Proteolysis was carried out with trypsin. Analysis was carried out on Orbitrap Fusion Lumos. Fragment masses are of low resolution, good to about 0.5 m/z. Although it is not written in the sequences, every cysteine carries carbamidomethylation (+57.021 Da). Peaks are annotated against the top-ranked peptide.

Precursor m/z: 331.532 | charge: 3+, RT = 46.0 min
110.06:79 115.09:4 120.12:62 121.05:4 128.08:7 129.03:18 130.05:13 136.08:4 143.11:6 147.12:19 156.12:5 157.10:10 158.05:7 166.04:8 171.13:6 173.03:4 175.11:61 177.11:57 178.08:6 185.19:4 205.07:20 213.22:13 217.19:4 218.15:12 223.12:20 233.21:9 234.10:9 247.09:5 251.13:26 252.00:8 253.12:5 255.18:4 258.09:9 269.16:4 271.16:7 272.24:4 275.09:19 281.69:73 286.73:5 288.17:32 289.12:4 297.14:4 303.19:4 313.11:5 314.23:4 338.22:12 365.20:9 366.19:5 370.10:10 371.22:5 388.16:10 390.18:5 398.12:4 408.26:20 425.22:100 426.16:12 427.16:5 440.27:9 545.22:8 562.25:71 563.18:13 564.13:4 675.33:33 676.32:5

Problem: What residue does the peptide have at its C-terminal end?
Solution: Arginine, R.

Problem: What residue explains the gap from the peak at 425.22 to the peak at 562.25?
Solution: Observed difference: 137.03. Matching residue: histidine (H). Residue mass: 137.06.

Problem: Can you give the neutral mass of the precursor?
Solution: Take the m/z, subtract 1.00728, multiply what remains by 3, and you get 991.574 Da.

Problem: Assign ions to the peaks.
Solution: y1 +R (175.11), y2 +I (288.17), y3 +H (425.22), y3²⁺ (213.22), y4 +H (562.25), y4²⁺ (281.69), y5 +L (675.33), y5²⁺ (338.22), y6³⁺ +F (275.09), y7²⁺ +G (440.27), b2 +LG (171.13), y1-H2O (157.10), y2-NH3 (271.16), y3-NH3 (408.26), a2 (143.11), immonium H (110.06), immonium F (120.12), y3 isotope (426.16), y4 isotope (563.18), y5 isotope (676.32)

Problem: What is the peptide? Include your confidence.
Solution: LGFLHHIR (0.99)

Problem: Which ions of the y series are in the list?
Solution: y1, y2, y3, y4, y5, y6 and y7.